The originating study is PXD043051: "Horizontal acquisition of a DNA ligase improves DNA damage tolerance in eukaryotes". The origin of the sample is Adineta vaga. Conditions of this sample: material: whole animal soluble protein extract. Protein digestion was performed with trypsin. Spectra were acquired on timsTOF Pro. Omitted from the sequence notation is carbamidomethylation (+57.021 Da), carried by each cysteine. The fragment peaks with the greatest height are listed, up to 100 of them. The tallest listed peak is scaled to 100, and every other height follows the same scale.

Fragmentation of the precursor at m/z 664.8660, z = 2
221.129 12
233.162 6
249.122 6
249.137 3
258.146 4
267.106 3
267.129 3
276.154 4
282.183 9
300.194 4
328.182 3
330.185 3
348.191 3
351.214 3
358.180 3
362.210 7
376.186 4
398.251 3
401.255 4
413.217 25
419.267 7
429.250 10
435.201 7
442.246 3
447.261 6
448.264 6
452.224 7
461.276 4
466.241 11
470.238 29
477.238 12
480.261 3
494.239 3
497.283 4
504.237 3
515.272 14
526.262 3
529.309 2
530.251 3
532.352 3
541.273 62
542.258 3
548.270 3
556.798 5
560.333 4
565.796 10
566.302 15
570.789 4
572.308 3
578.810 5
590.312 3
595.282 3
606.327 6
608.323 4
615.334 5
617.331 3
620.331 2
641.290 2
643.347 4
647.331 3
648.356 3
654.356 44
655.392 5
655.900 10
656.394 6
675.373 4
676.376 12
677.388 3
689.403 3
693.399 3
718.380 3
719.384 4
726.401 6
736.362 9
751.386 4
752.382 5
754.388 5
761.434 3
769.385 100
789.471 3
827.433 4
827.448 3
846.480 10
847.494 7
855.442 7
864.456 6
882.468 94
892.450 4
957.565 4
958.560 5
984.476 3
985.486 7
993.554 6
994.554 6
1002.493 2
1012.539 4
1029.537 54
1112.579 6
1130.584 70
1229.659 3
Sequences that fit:
- VVTFIDLAGHEK, probability 99%
PTMs: none | Chemical formula: C61H97N15O18 | Precursor mass error: +2.9 ppm | Share of listed intensity explained: 67% | Order not fixed by the main ion series: E11-K12
Annotated peaks:
- 221.129: TF-CO internal
- 249.122: TF internal
- 258.146: y_2-H2O
- 276.154: y_2
- 282.183: b_3-H2O
- 300.194: b_3
- 348.191: VTF internal
- 362.210: TFI internal
- 376.186: FID internal
- 413.217: y_3
- 419.267: a_4
- 429.250: b_4-H2O
- 447.261: b_4
- 452.224: y_4-H2O
- 461.276: VTFI internal
- 470.238: y_4
- 477.238: TFID internal
- 515.272: y_9(2+)
- 541.273: y_5
- 565.796: y_10(2+)
- 606.327: y_11-H2O(2+)
- 615.334: y_11(2+)
- 654.356: y_6
- 675.373: b_6
- 769.385: y_7
- 864.456: y_8-H2O
- 882.468: y_8
- 1029.537: y_9
- 1112.579: y_10-H2O
- 1130.584: y_10
- 1229.659: y_11